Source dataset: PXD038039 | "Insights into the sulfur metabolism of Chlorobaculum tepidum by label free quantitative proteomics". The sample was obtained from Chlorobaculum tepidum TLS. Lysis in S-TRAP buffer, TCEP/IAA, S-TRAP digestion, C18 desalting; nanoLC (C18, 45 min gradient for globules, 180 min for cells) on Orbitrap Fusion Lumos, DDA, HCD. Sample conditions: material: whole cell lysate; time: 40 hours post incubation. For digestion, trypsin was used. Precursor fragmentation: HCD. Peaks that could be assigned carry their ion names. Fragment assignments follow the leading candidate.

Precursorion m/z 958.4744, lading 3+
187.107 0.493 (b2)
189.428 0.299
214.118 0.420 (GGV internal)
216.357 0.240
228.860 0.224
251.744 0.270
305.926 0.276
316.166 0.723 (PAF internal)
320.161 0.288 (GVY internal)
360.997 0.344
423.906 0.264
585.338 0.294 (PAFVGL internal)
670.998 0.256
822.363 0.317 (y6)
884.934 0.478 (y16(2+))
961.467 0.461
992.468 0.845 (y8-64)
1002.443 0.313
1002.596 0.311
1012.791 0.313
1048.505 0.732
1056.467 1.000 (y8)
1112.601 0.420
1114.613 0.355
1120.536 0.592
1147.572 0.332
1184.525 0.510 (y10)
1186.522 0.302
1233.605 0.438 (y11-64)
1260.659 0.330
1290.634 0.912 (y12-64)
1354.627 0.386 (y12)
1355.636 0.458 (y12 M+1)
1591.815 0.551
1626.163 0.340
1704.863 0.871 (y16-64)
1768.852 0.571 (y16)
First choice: SVESNGGVYLVPAFVGLGAPHWNM[Oxidation]EAR (confidence 60%)